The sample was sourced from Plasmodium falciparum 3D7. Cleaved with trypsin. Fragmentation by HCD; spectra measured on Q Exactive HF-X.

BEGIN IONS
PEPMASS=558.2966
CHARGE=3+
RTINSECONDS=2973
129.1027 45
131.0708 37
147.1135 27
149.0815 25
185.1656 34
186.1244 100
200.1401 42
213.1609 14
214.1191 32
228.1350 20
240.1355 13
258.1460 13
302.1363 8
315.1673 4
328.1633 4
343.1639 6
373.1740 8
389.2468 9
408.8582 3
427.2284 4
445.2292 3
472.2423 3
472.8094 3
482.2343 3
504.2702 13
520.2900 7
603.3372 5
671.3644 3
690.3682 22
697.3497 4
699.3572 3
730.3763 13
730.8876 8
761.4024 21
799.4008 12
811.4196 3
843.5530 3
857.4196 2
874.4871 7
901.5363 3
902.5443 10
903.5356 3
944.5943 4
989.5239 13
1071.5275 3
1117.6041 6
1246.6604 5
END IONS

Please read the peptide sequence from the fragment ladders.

Converting the precursor at m/z 558.2966 (3+) to neutral mass gives 1671.868 Da.

y ions: C-terminus first, starting mass water plus a proton (19.018):
y1 147.1135: +128.0957 = K
y3 389.2468: +242.1333 = a gap, perhaps E + L/I, or K + N
y4 504.2702: +115.0234 = D
y5 603.3372: +99.0670 = V
y6 690.3682: +87.0310 = S
y7 761.4024: +71.0342 = A
y8 874.4871: +113.0847 = L/I
y9 989.5239: +115.0368 = D
y10 1117.6041: +128.0802 = K
y11 1246.6604: +129.0563 = E
Intact peptide (MH+) less the final y ion: 426.21 = a gap, not read here

We read the b series from the N-terminus, starting from a proton (1.007):
b2 214.1191: +213.1118 = a gap, perhaps G + R, or N + V
b3 328.1633: +114.0442 = N
b4 427.2284: +99.0651 = V
b? 799.4008: +372.1724 = perhaps W + W

Partial sequence: (213.1118 Da)NVEKDLASVD(242.1333 Da)K. I and L are not distinguished.

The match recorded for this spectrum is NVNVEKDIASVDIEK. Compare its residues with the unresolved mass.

The gap of 213.1118 is NV, calculated 213.111.
The gap of 242.1333 is IE, calculated 242.127.
Whole peptide: calculated 1671.868 Da, measured 1671.868.

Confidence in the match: confident, 99%
Peak annotations:
y1	147.1135
y3	389.2468
y4	504.2702
y5	603.3372
y6	690.3682
y7	761.4024
y8	874.4871
y9	989.5239
y10	1117.6041
y11	1246.6604
y13^2	730.3763
b2	214.1191
b3	328.1633
b4	427.2284
b7	799.4008
b13^2	699.3572
y1-H2O	129.1027
y2-H2O	258.1460
a2	186.1244
int SVD	302.1363
int NVE	343.1639
int EKD	373.1740
int VEKD	472.2423